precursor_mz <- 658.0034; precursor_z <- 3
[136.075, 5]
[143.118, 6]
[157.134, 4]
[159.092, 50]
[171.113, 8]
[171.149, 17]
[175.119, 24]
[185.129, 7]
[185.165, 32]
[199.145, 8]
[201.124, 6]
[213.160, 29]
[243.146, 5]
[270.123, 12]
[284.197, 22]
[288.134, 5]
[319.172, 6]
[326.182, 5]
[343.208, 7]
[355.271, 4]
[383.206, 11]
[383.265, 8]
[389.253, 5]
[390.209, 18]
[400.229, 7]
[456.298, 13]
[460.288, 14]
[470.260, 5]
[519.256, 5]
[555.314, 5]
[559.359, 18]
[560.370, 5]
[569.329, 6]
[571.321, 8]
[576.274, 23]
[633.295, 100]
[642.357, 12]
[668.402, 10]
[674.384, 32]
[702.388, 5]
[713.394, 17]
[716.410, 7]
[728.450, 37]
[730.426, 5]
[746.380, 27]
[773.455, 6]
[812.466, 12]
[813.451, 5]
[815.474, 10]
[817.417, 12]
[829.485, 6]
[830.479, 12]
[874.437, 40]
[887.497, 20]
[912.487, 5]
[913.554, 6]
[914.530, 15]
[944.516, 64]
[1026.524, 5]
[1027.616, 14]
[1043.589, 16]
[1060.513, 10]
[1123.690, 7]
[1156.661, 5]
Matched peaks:
y7	633.295
W immonium	159.092
y10	874.437
a2	185.165
b2	213.160
y8	746.380
y1	175.119
y6	576.274
b3	284.197
y4	390.209
y9	817.417
y11	1060.513
internal AV	171.113
b4	383.265
internal LA	185.129
y3	319.172
internal AV-CO	143.118
b8	912.487
y5	519.256
a4	355.271
internal LA-CO	157.134
Best hit: VLAVLDDWWGALGGEAGSR
Assignment confidence: very strong
PTMs: none
Precursor mass error: +1.7 ppm
Matched intensity: 47%
Bonds covered: 13 of 18
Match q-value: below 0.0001
Protein's organism: Frankia alni
Residues whose order the peaks leave open: V1-L2, L5-W8, G17-S18

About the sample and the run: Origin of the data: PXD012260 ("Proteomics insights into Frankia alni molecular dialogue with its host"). The sample comes from Frankia alni ACN14a. Experimental condition: strain: ACN14a. Digested with trypsin. Tandem mass spectra were obtained on Q Exactive.